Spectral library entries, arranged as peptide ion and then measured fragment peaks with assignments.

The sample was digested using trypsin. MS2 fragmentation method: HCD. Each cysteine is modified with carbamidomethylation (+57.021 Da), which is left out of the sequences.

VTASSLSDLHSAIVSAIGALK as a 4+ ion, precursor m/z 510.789
145.097 12 internal TA-CO
147.113 28 y1
157.133 10
159.077 15 internal AS
171.113 3 internal IG
173.092 9 internal TA
173.129 49 a2
183.113 33 b2-H2O
187.107 4 internal VS
201.123 44 b2
225.098 3 internal HS
228.097 4
242.150 23 internal AIG
251.173 9 y5^2+
254.149 25 b3-H2O
260.123 4 internal TAS
260.197 28 y2
272.161 7 b3
313.187 9 internal AIGA
327.240 4
331.234 14 y3
341.182 7 b4-H2O
382.208 3
388.255 100 y4
400.221 14
410.208 8
428.215 7 b5-H2O
453.211 6 internal SDLH
501.339 72 y5
550.280 3
567.287 4
567.787 7
572.377 31 y6
576.288 17 b12-H2O^2+
585.289 11 b12^2+
611.283 11
632.835 4 b13-H2O^2+
653.329 6
659.409 97 y7
724.366 14
740.356 4
758.473 15 y8
793.380 4
811.396 10
827.389 4
837.450 7
842.483 4
880.414 12
885.003 3
892.450 8
898.425 13
924.484 9
942.605 4 y10
951.453 12
969.463 16
1011.502 11 b10
1029.631 11 y11
1070.516 6
1082.543 17
1092.562 7
1151.567 12 b12-H2O
1169.592 19
1183.591 7
1282.673 11 b13
Match confidence: 98%

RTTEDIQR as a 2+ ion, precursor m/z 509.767
141.102 15
147.112 55
148.519 9
151.084 27
158.964 56
159.849 8
169.097 17
175.119 54 y1
186.123 21
193.528 9
215.138 18
220.703 11
235.108 11
243.131 13
246.182 57
260.235 11
268.166 28
304.938 11
312.318 13
416.263 87 y3
444.731 16
445.202 51
479.229 14
488.257 16
491.249 21
500.258 13
500.763 18 precursor-H2O^2+
501.257 62 precursor-NH3^2+
586.250 24 b5-NH3
603.273 100 b5
708.366 28
716.354 22 b6
761.373 18 y6
775.437 46
862.430 29 y7
867.429 63
868.418 21
916.483 17
995.511 99
Match confidence: 98%

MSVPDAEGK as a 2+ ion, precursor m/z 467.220
141.102 1
146.063 9
147.112 10 y1
153.102 2
155.080 1
166.883 1
169.133 2 internal VP-CO
171.113 13
171.148 1
173.127 1
183.149 20
185.092 2 internal PD-CO
185.165 3
186.124 2 y2-H2O
186.167 3
187.107 3 y2-NH3
191.085 17 a2
197.127 2 internal VP
199.107 7
201.054 2
201.069 27 b2-H2O
201.086 3 internal AE
204.134 12 y2
211.144 10
213.086 13 internal PD
213.158 1
214.118 1
217.137 2
219.079 21 b2
245.131 2
258.146 2
272.142 2
284.124 12 internal PDA
284.152 2
300.137 18 b3-H2O
308.649 14 y6^2+
315.166 7 y3-H2O
316.204 2
318.150 2 b3
333.176 4 y3
342.186 2
345.157 2
373.172 4
385.172 7
390.199 11
404.214 24 y4
413.166 29 internal PDAE
415.724 12
474.201 2
488.203 4
489.266 16
519.242 10 y5
598.285 4 y6-H2O
616.292 100 y6
620.306 37
636.372 2
674.210 2
715.365 14 y7
718.410 3
733.386 18
750.413 3
802.392 18 y8
830.449 3
831.447 4
Match confidence: 99%